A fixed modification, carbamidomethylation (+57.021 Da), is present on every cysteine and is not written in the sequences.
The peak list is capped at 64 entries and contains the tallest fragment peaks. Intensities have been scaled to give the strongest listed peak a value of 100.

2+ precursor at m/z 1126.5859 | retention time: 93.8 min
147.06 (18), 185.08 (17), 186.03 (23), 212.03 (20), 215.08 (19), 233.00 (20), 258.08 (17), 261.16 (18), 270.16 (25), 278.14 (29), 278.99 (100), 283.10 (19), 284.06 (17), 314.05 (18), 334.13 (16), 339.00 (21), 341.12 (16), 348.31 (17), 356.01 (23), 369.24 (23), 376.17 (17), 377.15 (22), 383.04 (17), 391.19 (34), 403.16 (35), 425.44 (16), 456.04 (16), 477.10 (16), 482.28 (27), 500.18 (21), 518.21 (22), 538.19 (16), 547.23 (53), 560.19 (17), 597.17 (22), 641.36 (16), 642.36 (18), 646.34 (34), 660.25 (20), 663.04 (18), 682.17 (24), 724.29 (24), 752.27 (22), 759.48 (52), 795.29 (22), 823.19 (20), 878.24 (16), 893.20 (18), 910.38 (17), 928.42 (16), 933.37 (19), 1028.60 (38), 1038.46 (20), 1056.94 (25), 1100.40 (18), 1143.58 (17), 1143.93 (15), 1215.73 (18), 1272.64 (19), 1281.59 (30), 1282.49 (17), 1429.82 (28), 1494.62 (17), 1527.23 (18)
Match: YPSFADAASQADGLVIVGVLMK
P(correct): 0.99
Mods: none | Calculated mass: 2251.1559 Da | Share of listed intensity explained: 37% | Bond coverage: 14 of 21 | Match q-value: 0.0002 | Precursor neutral mass: 2251.157 Da | Stretches of unproven order: Y1-P2, S3-A7, L14-V15, G18-V19
Fragment matches: 147.06 [y1], 233.00 [a2], 261.16 [b2], 278.14 [y2], 391.19 [y3], 477.10 [b4-H2O], 538.19 [a5], 547.23 [y5], 646.34 [y6], 724.29 [a7], 752.27 [b7], 759.48 [y7], 795.29 [a8], 823.19 [b8], 910.38 [b9], 1028.60 [y10], 1038.46 [b10], 1143.58 [y11], 1281.59 [b13], 1282.49 [b13 isotope], 1429.82 [y14]

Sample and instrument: Proteins were proteolysed with trypsin. Fragmentation method: HCD. Fragments were measured at unit resolution, so match them within 0.5 m/z.